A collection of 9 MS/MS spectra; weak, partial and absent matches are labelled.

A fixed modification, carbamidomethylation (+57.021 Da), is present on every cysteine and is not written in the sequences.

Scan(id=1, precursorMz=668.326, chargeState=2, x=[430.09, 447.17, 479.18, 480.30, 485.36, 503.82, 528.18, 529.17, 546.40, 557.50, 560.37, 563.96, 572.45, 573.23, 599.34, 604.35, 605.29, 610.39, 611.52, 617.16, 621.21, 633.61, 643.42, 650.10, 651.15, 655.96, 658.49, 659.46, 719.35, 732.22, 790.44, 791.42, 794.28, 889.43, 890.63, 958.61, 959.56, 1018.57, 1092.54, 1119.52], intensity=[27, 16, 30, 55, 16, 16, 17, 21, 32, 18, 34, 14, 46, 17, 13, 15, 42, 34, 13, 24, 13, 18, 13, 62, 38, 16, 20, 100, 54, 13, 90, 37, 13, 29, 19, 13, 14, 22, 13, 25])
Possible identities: {"SETEVAN[Deamidated]GMVLGK": "90%"}
Elemental formula: C55H94N14O22S
Monoisotopic mass: 1334.6388 Da
Explained intensity: 46%
Bond coverage: 6 of 12
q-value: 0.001
Protein's organism: Ceratopteris richardii
Ions assigned: 447.17 is b4+; 528.18 is b5-H2O+; 546.40 is b5+; 560.37 is y11++; 599.34 is b6-H2O+; 604.35 is y6+; 617.16 is b6+; 659.46 is precursor-H2O++; 719.35 is y7+; 732.22 is b7+; 790.44 is y8+; 791.42 is y8+ M+1; 889.43 is y9+; 1018.57 is y10+; 1119.52 is y11+

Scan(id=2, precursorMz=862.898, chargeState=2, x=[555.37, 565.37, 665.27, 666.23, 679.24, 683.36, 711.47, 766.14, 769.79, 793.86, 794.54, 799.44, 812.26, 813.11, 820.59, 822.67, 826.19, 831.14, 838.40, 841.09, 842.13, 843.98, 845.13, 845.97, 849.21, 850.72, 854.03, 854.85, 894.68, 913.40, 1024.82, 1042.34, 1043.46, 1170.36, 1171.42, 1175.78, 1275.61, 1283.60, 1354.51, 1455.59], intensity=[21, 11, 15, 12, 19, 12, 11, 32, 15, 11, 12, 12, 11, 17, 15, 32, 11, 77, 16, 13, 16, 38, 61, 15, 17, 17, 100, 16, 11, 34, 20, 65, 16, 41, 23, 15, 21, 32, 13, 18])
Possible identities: {"PATTALQEM[Oxidation]SNDGAFR": "99%"}
Elemental formula: C71H113N21O27S
Monoisotopic mass: 1723.7835 Da
Explained intensity: 50%
Bond coverage: 10 of 15
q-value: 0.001
Protein's organism: Ceratopteris richardii
Ions assigned: 555.37 is b6+; 565.37 is y5+; 665.27 is b7-H2O+; 679.24 is y6+; 683.36 is b7+; 766.14 is y7+; 812.26 is b8+; 854.03 is precursor-H2O++; 913.40 is y8+; 1042.34 is y9+; 1043.46 is y9+ M+1; 1170.36 is y10+; 1171.42 is y10+ M+1; 1275.61 is b12+; 1283.60 is y11+; 1354.51 is y12+; 1455.59 is y13+

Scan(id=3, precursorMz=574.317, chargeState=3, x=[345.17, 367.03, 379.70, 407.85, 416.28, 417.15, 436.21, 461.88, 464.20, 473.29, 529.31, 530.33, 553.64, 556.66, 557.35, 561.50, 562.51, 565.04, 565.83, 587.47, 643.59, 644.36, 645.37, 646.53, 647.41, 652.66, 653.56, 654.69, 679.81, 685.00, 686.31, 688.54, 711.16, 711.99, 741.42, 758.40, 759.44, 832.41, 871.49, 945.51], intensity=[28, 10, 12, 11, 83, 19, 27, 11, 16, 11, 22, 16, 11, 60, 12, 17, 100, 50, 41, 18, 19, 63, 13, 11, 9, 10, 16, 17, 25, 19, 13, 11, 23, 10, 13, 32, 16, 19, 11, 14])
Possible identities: {"EGIIQHATINN[Deamidated]LAIGR": "75%", "EGIIQHATIN[Deamidated]NLAIGR": "20%"}
Protein's organism: Ceratopteris richardii
Ions assigned (best match): 345.17 is y3+; 379.70 is y7++; 416.28 is y4+; 417.15 is y4+ M+1; 436.21 is y8++; 473.29 is b9-H2O++; 529.31 is y5+; 644.36 is y6+; 645.37 is y6+ M+1; 653.56 is b12++; 679.81 is b13-H2O++; 741.42 is y7-NH3+; 758.40 is y7+; 759.44 is y7+ M+1; 832.41 is b8-H2O+; 871.49 is y8+; 945.51 is b9-H2O+

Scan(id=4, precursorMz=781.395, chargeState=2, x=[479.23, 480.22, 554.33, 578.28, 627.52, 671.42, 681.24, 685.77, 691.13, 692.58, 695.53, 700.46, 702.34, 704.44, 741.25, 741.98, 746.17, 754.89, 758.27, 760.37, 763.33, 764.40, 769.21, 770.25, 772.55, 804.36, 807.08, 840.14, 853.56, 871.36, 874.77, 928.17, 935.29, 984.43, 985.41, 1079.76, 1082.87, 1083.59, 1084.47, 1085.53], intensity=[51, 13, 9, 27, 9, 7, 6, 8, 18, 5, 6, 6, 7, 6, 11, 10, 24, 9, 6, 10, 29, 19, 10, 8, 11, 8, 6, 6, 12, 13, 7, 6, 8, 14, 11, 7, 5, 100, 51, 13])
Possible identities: {"SPEEALMILVPEAY": "90%"}
Elemental formula: C71H112N14O23S
Monoisotopic mass: 1560.7745 Da
Explained intensity: 56%
Bond coverage: 5 of 13
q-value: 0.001
Protein's organism: Ceratopteris richardii
Ions assigned: 479.23 is y4+; 480.22 is y4+ M+1; 578.28 is y5+; 691.13 is y6+; 758.27 is b7+; 772.55 is precursor-H2O++; 804.36 is y7+; 871.36 is b8+; 935.29 is y8+; 984.43 is b9+; 985.41 is b9+ M+1; 1083.59 is b10+; 1084.47 is b10+ M+1

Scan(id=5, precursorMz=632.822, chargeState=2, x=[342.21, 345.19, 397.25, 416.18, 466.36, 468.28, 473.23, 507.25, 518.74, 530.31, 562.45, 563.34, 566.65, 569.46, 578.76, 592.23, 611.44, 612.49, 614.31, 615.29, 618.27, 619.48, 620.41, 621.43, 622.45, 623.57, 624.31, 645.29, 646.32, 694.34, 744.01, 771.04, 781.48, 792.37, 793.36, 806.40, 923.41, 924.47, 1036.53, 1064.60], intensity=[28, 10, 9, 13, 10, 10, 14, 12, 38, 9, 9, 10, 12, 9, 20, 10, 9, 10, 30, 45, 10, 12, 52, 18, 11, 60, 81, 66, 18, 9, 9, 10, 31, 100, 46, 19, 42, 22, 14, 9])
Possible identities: {"LDIMFN[Deamidated]NAGIR": "75%", "LDIMFNN[Deamidated]AGIR": "20%"}
Protein's organism: Ceratopteris richardii
Ions assigned (best match): 342.21 is b3+; 345.19 is y3+; 416.18 is y4+; 473.23 is b4+; 518.74 is y9++; 530.31 is y5+; 620.41 is b5+; 621.43 is b5+ M+1; 623.57 is precursor-H2O++; 645.29 is y6+; 646.32 is y6+ M+1; 792.37 is y7+; 793.36 is y7+ M+1; 923.41 is y8+; 924.47 is y8+ M+1; 1036.53 is y9+

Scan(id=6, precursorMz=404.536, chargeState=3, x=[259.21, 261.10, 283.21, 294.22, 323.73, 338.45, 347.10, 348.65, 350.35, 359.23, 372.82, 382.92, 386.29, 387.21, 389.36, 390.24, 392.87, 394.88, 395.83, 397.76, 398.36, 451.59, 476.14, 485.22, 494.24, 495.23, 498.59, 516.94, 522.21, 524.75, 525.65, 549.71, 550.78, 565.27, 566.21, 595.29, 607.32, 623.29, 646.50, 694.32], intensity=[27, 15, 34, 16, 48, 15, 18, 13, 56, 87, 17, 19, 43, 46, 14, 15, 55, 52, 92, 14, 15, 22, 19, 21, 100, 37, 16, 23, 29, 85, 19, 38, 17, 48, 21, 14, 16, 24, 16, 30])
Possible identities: {"KYPQ[Deamidated]EAAEFK": "55%", "KYPQEAAEFK picked at isotope +1": "15%"}
Ions assigned (best match): 283.21 is y5++; 294.22 is y2+; 389.36 is b3+; 494.24 is y4+; 495.23 is y4+ M+1; 565.27 is y5+; 566.21 is y5+ M+1; 694.32 is y6+

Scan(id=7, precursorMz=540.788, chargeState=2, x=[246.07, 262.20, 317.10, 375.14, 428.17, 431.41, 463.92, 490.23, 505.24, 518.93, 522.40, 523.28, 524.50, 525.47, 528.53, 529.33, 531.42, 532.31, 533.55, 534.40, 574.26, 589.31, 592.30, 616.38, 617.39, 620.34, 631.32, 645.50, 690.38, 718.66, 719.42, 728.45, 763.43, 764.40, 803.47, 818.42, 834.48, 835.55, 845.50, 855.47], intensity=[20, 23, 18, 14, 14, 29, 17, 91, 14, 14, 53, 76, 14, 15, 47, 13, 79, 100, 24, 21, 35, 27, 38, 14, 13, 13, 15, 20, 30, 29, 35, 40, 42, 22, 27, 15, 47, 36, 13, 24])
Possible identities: {"NMAFQLLSR picked at isotope +1": "99%"}
Elemental formula: C47H78N14O13S
Monoisotopic mass: 1078.5593 Da
Explained intensity: 30%
Bond coverage: 6 of 8
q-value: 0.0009
Protein's organism: Ceratopteris richardii
Ions assigned: 246.07 is b2+; 262.20 is y2+; 317.10 is b3+; 375.14 is y3+; 531.42 is precursor-H2O++; 574.26 is b5-H2O+; 592.30 is b5+; 616.38 is y5+; 763.43 is y6+; 764.40 is y6+ M+1; 818.42 is b7+; 834.48 is y7+

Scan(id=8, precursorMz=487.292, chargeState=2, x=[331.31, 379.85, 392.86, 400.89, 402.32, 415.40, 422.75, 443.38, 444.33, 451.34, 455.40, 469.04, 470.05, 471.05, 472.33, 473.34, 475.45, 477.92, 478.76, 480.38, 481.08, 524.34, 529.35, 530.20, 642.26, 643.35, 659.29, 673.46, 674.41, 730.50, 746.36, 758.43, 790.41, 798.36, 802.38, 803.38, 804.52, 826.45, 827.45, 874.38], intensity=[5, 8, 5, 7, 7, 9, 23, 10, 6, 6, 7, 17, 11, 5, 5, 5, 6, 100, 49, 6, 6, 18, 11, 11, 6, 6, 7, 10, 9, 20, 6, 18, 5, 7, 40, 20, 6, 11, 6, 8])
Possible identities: {"VAETQIAIK picked at isotope +1": "99%"}
Elemental formula: C43H77N11O14
Monoisotopic mass: 971.5651 Da
Explained intensity: 40%
Bond coverage: 5 of 8
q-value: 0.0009
Protein's organism: Ceratopteris richardii
Ions assigned: 331.31 is y3+; 477.92 is precursor-H2O++; 529.35 is b5+; 642.26 is b6+; 673.46 is y6+; 802.38 is y7+; 803.38 is y7+ M+1; 826.45 is b8+; 827.45 is b8+ M+1

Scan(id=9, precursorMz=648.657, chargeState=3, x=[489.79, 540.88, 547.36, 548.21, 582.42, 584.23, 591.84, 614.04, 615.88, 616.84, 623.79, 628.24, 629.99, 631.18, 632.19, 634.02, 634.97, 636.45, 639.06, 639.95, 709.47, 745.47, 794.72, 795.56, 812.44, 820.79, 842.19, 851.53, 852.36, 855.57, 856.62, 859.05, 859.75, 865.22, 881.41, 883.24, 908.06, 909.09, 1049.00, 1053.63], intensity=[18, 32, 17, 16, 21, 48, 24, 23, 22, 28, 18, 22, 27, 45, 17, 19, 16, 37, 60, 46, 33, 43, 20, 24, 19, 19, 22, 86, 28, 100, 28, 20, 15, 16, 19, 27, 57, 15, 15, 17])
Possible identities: {"KILVYGSSFHGEFEDSK picked at isotope +1": "99%"}
Elemental formula: C89H131N21O28
Monoisotopic mass: 1941.9472 Da
Explained intensity: 28%
Bond coverage: 6 of 16
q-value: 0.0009
Ions assigned: 591.84 is y10++; 745.47 is y13++; 794.72 is y14++; 851.53 is y15++; 855.57 is b15++; 908.06 is y16++

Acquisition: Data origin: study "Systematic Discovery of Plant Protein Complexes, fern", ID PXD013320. Sample source (organism): Ceratopteris richardii. Protease used: trypsin. Note that the instrument was Orbitrap Fusion. Fragment masses are of low resolution, good to about 0.5 m/z.